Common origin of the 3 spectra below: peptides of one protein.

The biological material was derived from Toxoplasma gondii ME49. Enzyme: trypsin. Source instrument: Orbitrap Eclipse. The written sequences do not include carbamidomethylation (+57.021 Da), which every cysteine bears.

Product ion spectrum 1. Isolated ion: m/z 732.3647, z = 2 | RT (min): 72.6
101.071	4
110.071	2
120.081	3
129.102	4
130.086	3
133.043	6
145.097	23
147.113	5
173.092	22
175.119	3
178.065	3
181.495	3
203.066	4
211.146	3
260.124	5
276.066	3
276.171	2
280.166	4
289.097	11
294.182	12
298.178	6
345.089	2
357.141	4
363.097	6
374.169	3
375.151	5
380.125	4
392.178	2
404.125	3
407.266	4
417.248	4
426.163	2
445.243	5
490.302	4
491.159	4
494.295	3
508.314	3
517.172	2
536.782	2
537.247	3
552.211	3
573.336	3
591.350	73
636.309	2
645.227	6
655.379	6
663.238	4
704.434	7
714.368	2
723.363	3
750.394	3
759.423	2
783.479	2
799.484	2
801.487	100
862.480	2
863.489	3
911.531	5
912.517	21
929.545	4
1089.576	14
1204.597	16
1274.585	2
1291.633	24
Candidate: TASDCQPLPSLFK 0.99
Identified fragments:
imm Q 101.071
imm F 120.081
y1-H2O 129.102
y1-NH3 130.086
imm C(cam) 133.043
a2 145.097
y1 147.113
b2 173.092
internal SD 203.066
internal PL 211.146
b3 260.124
internal DC 276.066
y2-H2O 276.171
internal LPS-H2O 280.166
internal CQ 289.097
y2 294.182
internal LPS 298.178
internal SDC-H2O 345.089
b4-H2O 357.141
internal SDC 363.097
b4 375.151
internal DCQ 404.125
y3 407.266
internal PSLF 445.243
internal SDCQ 491.159
y4 494.295
internal PLPSL 508.314
b5-H2O 517.172
y9-NH3++ 536.782
y5-H2O 573.336
y5 591.350
b6-H2O 645.227
internal PLPSLF 655.379
b6 663.238
y6 704.434
precursor-H2O++ 723.363
y7-H2O 783.479
y7 801.487
y8-H2O 911.531
y8-NH3 912.517
y8 929.545
y9 1089.576
y10 1204.597
y11 1291.633

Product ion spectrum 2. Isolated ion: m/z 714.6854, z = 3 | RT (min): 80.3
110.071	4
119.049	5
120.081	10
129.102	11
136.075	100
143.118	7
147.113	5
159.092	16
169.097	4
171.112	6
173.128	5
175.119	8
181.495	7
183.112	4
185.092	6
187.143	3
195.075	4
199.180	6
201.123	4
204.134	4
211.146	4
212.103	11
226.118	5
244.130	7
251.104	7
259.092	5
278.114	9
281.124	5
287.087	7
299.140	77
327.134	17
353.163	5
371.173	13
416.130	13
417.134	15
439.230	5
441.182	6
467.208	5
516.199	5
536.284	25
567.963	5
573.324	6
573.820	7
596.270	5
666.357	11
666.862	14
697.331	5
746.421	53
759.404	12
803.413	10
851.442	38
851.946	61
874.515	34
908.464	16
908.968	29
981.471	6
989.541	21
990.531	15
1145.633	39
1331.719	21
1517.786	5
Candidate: YYNPSWWGVDKPLPTYR 0.99
Identified fragments:
imm Y 136.075
imm W 159.092
y1 175.119
internal PS 185.092
internal PL 211.146
internal NP 212.103
internal DK 244.130
internal YN 278.114
a2 299.140
b2 327.134
internal PSW-H2O 353.163
internal PSW 371.173
y3 439.230
b3 441.182
y4 536.284
y14+++ 567.963
y10++ 573.324
y10++ 13C 573.820
y11++ 666.357
y11++ 13C 666.862
y6 746.421
y12++ 759.404
y14++ 851.442
y14++ 13C 851.946
y7 874.515
y15++ 908.464
y15++ 13C 908.968
y8 989.541
y10 1145.633
y11 1331.719
y12 1517.786

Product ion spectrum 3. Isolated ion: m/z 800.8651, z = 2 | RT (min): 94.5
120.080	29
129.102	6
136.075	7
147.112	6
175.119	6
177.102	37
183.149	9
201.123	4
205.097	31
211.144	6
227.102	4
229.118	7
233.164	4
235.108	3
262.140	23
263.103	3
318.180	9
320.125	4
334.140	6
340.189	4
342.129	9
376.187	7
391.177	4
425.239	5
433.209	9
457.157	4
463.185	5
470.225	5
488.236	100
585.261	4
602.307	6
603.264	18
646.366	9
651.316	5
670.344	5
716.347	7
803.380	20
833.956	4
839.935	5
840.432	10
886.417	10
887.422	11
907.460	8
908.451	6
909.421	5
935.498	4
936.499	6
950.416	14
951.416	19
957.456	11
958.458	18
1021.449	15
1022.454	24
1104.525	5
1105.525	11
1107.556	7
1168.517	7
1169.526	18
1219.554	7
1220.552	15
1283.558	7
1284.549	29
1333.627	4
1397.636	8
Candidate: GFLDFAM[+15.9949]SIDPEDK 0.99
Identified fragments:
imm F 120.080
y1-H2O 129.102
y1 147.112
a2 177.102
internal SI 201.123
b2 205.097
internal PE 227.102
internal LD 229.118
internal DF-CO 235.108
y2 262.140
internal DF 263.103
b3 318.180
internal DFA 334.140
internal DPE 342.129
internal FLD 376.187
y3 391.177
b4 433.209
internal DPED 457.157
internal M[+15.9949]SID 463.185
y4-H2O 470.225
y4 488.236
y5-H2O 585.261
y5 603.264
b6 651.316
y6 716.347
y7 803.380
y8-CH4SO 886.417
y8-CH4SO 13C 887.422
y8 950.416
y9-CH4SO 957.456
y9 1021.449
y10-CH4SO 1104.525
y10 1168.517
y11-CH4SO 1219.554
y11 1283.558

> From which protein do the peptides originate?
asparagine synthase (glutamine-hydrolyzing) (TGME49_253430, A0A125YQ68).

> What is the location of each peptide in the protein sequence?
TASDCQPLPSLFK (122-134), YYNPSWWGVDKPLPTYR (221-237), GFLDFAMSIDPEDK (439-452).

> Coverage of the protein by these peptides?
44 of its 588 residues (7%).